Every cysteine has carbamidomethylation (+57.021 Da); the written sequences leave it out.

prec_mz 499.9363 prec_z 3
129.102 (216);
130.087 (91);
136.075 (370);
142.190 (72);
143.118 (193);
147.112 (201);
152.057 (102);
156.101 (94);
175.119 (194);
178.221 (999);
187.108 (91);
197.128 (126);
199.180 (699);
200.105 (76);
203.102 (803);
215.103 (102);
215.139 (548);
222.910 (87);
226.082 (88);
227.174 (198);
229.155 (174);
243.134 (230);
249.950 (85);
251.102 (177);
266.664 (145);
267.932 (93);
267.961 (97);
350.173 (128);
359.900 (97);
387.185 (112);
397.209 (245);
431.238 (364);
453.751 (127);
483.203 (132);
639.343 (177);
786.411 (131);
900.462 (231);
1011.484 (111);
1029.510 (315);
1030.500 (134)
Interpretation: LIEIENFK[GG]SYK
Est. probability: 0.99
Mods: a diglycine remnant of ubiquitin on K8; Chemical formula: C69H108N16O21; Monoisotopic mass: 1496.7875 Da; Mass error: -0.3 ppm; Intensity explained: 34%; Protein match: Structural maintenance of chromosomes protein 1A (SMC1A, Q14683); Protein's organism: Homo sapiens; Precursor neutral mass: 1496.787 Da; Stretches of unproven order: E3-I4, S9-Y10
Fragment annotation: a2 (199.180), imm. Y (136.075), y7 (1029.510), y3 (397.209), y6 (900.462), y1-H2O (129.102), y1 (147.112), b2 (227.174), y4 (639.343), y5 (786.411), y7-H2O (1011.484), y1-NH3 (130.087)

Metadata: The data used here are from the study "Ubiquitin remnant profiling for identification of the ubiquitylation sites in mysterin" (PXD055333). The sample was obtained from Homo sapiens. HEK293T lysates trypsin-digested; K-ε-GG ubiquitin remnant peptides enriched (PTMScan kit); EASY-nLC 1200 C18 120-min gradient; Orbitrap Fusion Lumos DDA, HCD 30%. The sample: strain: HEK293T; material: cells; genotype: mysterin wild type overexpression; extract: K-ε-GG ubiquitin remnant peptide enrichment. Peptides were produced with trypsin as the protease. Instrument: Orbitrap Fusion Lumos, HCD.